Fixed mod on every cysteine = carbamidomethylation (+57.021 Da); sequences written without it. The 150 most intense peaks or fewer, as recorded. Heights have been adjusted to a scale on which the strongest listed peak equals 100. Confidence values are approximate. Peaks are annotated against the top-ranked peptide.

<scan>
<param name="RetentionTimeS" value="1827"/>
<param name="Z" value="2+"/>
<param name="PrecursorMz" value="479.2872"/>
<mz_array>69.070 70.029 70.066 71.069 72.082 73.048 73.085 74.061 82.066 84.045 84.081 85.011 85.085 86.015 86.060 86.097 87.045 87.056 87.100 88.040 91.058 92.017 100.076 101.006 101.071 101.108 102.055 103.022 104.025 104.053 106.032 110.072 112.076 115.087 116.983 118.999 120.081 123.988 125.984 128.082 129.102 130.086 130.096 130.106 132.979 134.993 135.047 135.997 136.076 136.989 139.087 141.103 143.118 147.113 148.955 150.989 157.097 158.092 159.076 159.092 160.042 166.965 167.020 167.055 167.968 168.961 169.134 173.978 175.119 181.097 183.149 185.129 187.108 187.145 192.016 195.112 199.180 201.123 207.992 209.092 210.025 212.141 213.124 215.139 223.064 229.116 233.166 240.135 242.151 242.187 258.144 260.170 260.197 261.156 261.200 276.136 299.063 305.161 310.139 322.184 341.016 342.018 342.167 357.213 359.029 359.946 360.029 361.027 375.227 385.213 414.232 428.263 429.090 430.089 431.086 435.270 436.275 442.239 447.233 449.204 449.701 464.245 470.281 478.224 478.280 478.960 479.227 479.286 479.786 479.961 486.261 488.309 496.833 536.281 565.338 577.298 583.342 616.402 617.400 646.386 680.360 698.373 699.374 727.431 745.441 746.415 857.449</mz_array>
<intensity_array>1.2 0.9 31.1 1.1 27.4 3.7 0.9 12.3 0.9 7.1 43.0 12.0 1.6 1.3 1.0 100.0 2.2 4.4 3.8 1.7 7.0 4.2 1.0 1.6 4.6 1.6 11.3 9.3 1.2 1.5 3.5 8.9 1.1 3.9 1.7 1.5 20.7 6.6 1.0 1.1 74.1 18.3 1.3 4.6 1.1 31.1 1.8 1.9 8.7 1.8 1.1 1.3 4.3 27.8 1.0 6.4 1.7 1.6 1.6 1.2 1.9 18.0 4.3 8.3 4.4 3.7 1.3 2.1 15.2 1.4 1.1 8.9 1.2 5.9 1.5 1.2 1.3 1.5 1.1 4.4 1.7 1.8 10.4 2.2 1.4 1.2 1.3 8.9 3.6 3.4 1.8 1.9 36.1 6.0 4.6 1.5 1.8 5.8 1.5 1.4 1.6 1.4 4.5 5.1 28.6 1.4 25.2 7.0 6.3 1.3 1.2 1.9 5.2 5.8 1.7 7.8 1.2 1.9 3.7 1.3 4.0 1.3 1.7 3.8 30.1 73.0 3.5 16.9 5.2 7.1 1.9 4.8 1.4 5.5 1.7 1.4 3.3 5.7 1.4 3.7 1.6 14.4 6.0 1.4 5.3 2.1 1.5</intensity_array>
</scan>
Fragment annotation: 147.113 -> y1, 260.197 -> y2, 375.227 -> y3, 488.309 -> y4, 616.402 -> y5, 745.441 -> y6, 213.124 -> b2, 342.167 -> b3, 583.342 -> b5, 698.373 -> b6, 129.102 -> y1-H2O, 130.086 -> y1-NH3, 242.187 -> y2-H2O, 357.213 -> y3-H2O, 727.431 -> y6-H2O, 195.112 -> b2-H2O, 565.338 -> b5-H2O, 680.360 -> b6-H2O, 185.129 -> a2, 470.281 -> precursor-H2O++, 479.286 -> precursor++, 84.045 -> imm E-H2O, 84.081 -> imm K-NH3, 86.097 -> imm L/I, 88.040 -> imm D, 101.108 -> imm K, 102.055 -> imm E, 85.085 -> imm K-NH3 13C, 87.100 -> imm L/I 13C, 130.106 -> y1-H2O 13C, 261.200 -> y2 13C, 479.786 -> precursor++ 13C, 617.400 -> y5 13C, 699.374 -> b6 13C
Peptide: [Formyl]-ALEKIDLK
Estimated confidence: good, 90%
Modified residues: formylation on the N-terminus | Formula: C43H76N10O14 | Calculated mass: 956.5542 Da | Matched intensity: 42% | Bonds covered: 6 of 7 | Source protein: Large ribosomal subunit protein uL3 (Rpl3, P27659) | Protein's organism: Mus musculus | Observed mass: 956.560 Da

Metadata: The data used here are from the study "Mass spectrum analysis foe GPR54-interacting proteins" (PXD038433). Source species: Mus musculus. Sample details: strain: RAW264.7; material: macrophage cell line whole-cell lysate; time: 20 minutes; extract: anti-Gpr54 immunoprecipitation, on-bead tryptic digest. Digestion of the proteins employed trypsin. The spectra come from Q Exactive, and fragmentation was by HCD.